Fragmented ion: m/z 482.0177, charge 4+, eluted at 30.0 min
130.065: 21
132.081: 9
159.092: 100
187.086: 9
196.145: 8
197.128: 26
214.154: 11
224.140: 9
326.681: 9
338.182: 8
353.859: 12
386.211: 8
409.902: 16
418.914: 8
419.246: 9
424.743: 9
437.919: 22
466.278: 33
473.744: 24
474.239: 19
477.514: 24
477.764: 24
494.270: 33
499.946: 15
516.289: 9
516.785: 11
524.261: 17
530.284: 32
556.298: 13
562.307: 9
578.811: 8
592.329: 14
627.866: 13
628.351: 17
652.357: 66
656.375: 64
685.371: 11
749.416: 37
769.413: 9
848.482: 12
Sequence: QLWWGHRIPVWYRK (confidence 0.90)
PTMs: none | Formula: C95H133N27O17 | Calculated mass: 1924.0373 Da | Precursor error: +2.3 ppm | Bonds covered: 6 of 13 | Protein: Valine--tRNA ligase (valS, B2UMS7) | Location: 407-420 | Residues the ladder does not order: Q1-W3, H6-I8, P9-V10, Y12-K14
Annotated peaks:
imm W 159.092
internal PV 197.128
a2 214.154
b2-H2O 224.140
y4 2+ 326.681
y9 3+ 418.914
y9 3+ isotope 419.246
y6 2+ 424.743
y10 3+ 437.919
y3 466.278
b7-H2O 2+ 473.744
b7-NH3 2+ 474.239
parent-H2O 4+ 477.514
parent-NH3 4+ 477.764
y11 3+ 499.946
b8-H2O 2+ 530.284
b9-H2O 2+ 578.811
y9 2+ 627.866
b10-H2O 2+ 628.351
y4 652.357
y10 2+ 656.375
y11 2+ 749.416
y6 848.482

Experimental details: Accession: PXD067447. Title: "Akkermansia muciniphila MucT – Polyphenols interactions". The sample was sourced from Akkermansia muciniphila ATCC BAA-835. Sample conditions: strain: MucT (ATCC BAA-835); material: cells; medium: basal medium; treatment: vehicle control; time: 21 h. Protease for the digest: trypsin. Instrument: Orbitrap Exploris 480, HCD.